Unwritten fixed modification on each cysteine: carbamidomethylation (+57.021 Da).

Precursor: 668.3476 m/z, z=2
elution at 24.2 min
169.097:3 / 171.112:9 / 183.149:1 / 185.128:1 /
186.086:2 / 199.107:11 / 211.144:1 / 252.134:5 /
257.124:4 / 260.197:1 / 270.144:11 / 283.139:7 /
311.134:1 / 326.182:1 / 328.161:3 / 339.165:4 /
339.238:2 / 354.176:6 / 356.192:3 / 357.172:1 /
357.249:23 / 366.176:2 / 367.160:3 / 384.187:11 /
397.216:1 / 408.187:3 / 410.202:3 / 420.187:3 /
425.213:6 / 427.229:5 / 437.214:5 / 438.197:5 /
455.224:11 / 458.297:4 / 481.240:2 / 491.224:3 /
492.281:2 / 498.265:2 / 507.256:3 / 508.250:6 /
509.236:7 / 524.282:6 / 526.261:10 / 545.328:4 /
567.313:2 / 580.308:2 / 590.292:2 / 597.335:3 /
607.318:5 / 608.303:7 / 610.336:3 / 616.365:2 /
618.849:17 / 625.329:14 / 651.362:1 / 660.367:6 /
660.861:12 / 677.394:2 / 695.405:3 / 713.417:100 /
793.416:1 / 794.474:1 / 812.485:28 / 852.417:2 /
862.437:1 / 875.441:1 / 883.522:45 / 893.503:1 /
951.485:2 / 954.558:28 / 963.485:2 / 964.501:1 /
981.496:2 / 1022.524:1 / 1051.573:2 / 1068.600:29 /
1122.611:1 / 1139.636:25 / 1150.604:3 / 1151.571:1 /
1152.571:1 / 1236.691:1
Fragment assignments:
ion	m/z
y2	260.20
y7	852.42
y8	951.49
y9	1022.52
y10	1151.57
b2	185.13
b6-H2O	580.31
y10 isotope	1152.57
Match: IAEAVNNYNSLK (very likely)
PTMs: none | Molecular formula: C58H94N16O20 | Precursor error: -1.8 ppm | Bonds covered: 5 of 11 | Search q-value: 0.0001 | Protein match: Biogenesis of lysosome-related organelles complex 1 subunit CNL1 (CNL1, Q06333) | Position in protein: 104-115 | Measured neutral mass: 1334.681 Da | Order not shown by the fragments: I1-A2, N6-S10, L11-K12

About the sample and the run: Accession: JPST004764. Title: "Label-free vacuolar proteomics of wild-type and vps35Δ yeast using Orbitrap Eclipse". Species sampled: Saccharomyces cerevisiae. Vacuole isolation from stationary-phase cells; digestion with the Preomics iST kit; label-free DDA on an Orbitrap Eclipse with FAIMS (-45/-65 V); Proteome Discoverer search against UniProt yeast, 1% FDR. The sample: strain: BY4741; material: isolated vacuoles; genotype: vps35 deletion; time: stationary phase. Protease used: trypsin. For these measurements the instrument was Orbitrap Eclipse and fragmentation was done by HCD.